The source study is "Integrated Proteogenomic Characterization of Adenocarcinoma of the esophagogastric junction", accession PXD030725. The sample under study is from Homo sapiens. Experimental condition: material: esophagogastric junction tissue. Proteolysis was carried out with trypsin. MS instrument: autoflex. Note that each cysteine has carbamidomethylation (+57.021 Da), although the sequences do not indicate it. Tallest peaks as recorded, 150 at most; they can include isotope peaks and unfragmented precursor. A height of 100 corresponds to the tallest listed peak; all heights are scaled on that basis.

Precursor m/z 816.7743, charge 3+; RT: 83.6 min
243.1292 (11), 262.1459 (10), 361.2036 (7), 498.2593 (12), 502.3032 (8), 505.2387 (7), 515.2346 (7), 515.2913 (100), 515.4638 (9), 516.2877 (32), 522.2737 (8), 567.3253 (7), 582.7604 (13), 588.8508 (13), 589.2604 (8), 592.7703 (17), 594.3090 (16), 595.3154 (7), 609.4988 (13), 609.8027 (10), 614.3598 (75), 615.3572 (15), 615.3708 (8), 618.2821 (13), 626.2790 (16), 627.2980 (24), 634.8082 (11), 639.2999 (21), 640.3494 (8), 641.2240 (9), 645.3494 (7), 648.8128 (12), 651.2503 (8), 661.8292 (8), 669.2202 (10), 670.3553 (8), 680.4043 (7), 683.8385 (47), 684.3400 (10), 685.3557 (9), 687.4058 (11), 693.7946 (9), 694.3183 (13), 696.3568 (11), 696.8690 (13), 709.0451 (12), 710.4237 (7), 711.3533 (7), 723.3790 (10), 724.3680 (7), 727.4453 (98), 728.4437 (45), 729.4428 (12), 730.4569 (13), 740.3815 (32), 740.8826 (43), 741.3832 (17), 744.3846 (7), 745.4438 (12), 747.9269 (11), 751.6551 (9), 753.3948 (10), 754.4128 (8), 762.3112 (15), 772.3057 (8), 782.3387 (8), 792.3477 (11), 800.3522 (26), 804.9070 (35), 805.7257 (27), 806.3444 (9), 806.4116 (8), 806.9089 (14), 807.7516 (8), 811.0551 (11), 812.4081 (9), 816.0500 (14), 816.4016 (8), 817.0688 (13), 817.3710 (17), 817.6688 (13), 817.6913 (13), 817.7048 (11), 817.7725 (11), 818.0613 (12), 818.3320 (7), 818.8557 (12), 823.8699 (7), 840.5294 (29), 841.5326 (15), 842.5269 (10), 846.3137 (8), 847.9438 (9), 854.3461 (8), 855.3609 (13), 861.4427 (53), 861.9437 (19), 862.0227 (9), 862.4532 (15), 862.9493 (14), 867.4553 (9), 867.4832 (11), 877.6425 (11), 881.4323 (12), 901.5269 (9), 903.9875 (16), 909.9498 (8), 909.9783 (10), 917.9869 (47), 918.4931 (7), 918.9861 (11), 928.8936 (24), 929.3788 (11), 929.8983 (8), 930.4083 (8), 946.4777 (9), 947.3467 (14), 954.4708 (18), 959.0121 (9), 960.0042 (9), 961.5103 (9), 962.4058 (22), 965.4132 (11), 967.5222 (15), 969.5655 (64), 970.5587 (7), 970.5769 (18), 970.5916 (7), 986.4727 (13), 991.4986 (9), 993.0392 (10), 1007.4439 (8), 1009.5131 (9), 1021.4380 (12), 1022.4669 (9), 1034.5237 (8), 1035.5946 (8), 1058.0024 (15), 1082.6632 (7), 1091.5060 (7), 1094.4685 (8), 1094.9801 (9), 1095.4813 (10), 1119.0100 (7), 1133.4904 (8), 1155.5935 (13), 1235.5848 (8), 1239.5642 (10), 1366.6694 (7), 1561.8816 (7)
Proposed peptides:
1. KNPQVWSNPSDLLEILVPGVSR (strong)
PTMs: none
Chemical formula: C110H178N30O33
Theoretical neutral mass: 2447.3173 Da
Mass error: -6.6 ppm
Intensity explained: 43%
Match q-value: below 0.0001
Protein match: Leukocyte immunoglobulin-like receptor subfamily B member 5 (LILRB5, O75023)
Protein positions: 201-222
Species: Homo sapiens
Measured neutral mass: 2447.301 Da
Ions assigned:
- y2, 262.1459
- y5, 515.2913
- y6, 614.3598
- y7, 727.4453
- y8, 840.5294
- y9, 969.5655
- y10, 1082.6632
- y14^2, 747.9269
- b5, 567.3253
- b6, 753.3948
- b8, 954.4708
- b11^2, 627.2980
- b12, 1366.6694
- b12^2, 683.8385
- b13^2, 740.3815
- b14^2, 804.9070
- b15^2, 861.4427
- b16^2, 917.9869
- b17^2, 967.5222
- y5-NH3, 498.2593
- y7-NH3, 710.4237
- b11-H2O, 1235.5848
- b11-H2O^2, 618.2821
- b17-NH3^2, 959.0121
- b12^2 iso1, 684.3400
- y7 iso1, 728.4437
- y7 iso2, 729.4428
- b13^2 iso1, 740.8826
- b13^2 iso2, 741.3832
- y8 iso1, 841.5326
- b15^2 iso1, 861.9437
- b15^2 iso2, 862.4532
- b15^2 iso3, 862.9493
- b16^2 iso1, 918.4931
- y9 iso1, 970.5769